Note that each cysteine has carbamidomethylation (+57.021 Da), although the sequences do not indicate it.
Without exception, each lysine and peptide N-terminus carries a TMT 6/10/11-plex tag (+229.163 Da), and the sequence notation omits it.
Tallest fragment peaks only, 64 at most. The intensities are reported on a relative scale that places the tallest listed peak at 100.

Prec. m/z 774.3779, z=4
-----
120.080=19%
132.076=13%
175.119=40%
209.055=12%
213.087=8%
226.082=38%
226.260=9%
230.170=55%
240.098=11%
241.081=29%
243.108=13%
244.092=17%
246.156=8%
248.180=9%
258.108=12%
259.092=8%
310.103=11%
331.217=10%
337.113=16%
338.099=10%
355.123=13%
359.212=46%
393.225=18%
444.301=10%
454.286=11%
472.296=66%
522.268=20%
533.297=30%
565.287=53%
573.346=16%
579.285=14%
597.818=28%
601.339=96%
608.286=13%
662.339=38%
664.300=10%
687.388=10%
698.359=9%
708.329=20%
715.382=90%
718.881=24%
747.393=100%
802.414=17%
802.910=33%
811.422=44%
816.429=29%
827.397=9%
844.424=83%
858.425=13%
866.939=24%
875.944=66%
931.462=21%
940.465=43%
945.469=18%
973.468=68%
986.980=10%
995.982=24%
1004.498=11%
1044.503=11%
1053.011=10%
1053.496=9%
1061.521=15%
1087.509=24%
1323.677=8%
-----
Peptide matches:
  ELENEENQEEQGLEEKGEEFAR | very strong
Matched intensity: 86%
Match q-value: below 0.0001
Protein match: Protein NOXP20 (FAM114A1, Q8IWE2)
Position in protein: 346-367
Taxon: Homo sapiens
Precursor neutral mass: 3093.482 Da
Order taken from the database: G17-E18
Assigned peaks:
* 120.080 = Imm-F
* 175.119 = y1
* 226.082 = internal-EN-H2O
* 230.170 = intact tag
* 240.098 = internal-QE-H2O
* 241.081 = internal-EE-H2O
* 243.108 = internal-NQ
* 244.092 = internal-EN
* 246.156 = y2
* 258.108 = internal-QE
* 259.092 = internal-EE
* 331.217 = a1
* 359.212 = b1
* 393.225 = y3
* 444.301 = a2
* 454.286 = b2-H2O
* 472.296 = b2
* 522.268 = y4
* 533.297 = y7(2+)
* 573.346 = a3
* 597.818 = y8(2+)
* 601.339 = b3
* 662.339 = y9(2+)
* 687.388 = a4
* 698.359 = b4-NH3
* 708.329 = y6
* 715.382 = b4
* 718.881 = y10(2+)
* 747.393 = y11(2+)
* 802.414 = y12-H2O(2+)
* 802.910 = y12-NH3(2+)
* 811.422 = y12(2+)
* 816.429 = a5
* 827.397 = b5-NH3
* 844.424 = b5
* 866.939 = y13-H2O(2+)
* 875.944 = y13(2+)
* 931.462 = y14-H2O(2+)
* 940.465 = y14(2+)
* 945.469 = a6
* 973.468 = b6
* 995.982 = y15-NH3(2+)
* 1004.498 = y15(2+)
* 1053.011 = y16-NH3(2+)
* 1061.521 = y16(2+)
* 1087.509 = b7
* 1323.677 = y9

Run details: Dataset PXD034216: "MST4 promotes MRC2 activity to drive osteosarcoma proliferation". Derived from Homo sapiens. Experimental condition: strain: SaOS-2; material: osteosarcoma cells; tmt mix: MST4 overexpression and empty vector control, three replicates each. Enzymatic digestion was performed using trypsin. Fragmentation was carried out by HCD, with Orbitrap Fusion as the instrument.